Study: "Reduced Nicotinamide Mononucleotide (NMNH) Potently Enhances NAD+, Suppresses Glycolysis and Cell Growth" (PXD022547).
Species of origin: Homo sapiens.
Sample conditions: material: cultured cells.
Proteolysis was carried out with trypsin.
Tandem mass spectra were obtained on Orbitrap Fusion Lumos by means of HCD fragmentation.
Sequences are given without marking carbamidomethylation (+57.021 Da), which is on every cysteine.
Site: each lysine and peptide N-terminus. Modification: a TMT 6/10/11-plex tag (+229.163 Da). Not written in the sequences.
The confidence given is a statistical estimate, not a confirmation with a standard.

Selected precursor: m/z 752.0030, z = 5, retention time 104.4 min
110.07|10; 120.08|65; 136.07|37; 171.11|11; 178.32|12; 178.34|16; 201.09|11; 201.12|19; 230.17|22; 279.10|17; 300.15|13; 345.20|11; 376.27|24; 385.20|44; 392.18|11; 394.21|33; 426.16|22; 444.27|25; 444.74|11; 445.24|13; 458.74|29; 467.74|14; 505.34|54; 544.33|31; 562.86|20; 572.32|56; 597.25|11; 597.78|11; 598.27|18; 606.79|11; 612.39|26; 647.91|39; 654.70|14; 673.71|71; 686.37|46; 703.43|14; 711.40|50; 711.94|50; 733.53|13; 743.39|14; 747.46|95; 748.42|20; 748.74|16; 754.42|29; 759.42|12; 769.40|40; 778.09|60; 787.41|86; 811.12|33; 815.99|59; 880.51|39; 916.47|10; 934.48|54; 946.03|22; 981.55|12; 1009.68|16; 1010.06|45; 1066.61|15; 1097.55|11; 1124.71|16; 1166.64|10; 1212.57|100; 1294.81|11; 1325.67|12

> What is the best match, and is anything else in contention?
DVQNTFYDIVAELGAMEHAQAVDYIKK (prob. 99%)

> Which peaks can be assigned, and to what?
376.27 (y1), 733.53 (y2), 1009.68 (y4), 505.34 (y4^2), 1124.71 (y5), 562.86 (y5^2), 612.39 (y6^2), 1294.81 (y7), 647.91 (y7^2), 711.94 (y8^2), 747.46 (y9^2), 815.99 (y10^2), 544.33 (y10^3), 880.51 (y11^2), 946.03 (y12^2), 981.55 (y13^2), 654.70 (y13^3), 1010.06 (y14^2), 673.71 (y14^3), 1066.61 (y15^2), 711.40 (y15^3), 754.42 (y16^3), 1166.64 (y17^2), 778.09 (y17^3), 811.12 (y18^3), 345.20 (b1), 444.27 (b2), 572.32 (b3), 686.37 (b4), 787.41 (b5), 934.48 (b6), 1097.55 (b7), 1212.57 (b8), 1325.67 (b9), 703.43 (y8-NH3^2), 769.40 (b5-H2O), 916.47 (b6-H2O), 759.42 (a5), 171.11 (int. VA), 201.09 (int. AE), 279.10 (int. YD), 300.15 (int. VAE), 392.18 (int. YDI), 426.16 (int. FYD), 110.07 (imm. H), 120.08 (imm. F), 136.07 (imm. Y), 230.17 (tag ion)

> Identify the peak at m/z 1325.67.
It is b9 at m/z 1325.67: the first 9 residues (DVQNTFYDI), charge 1+.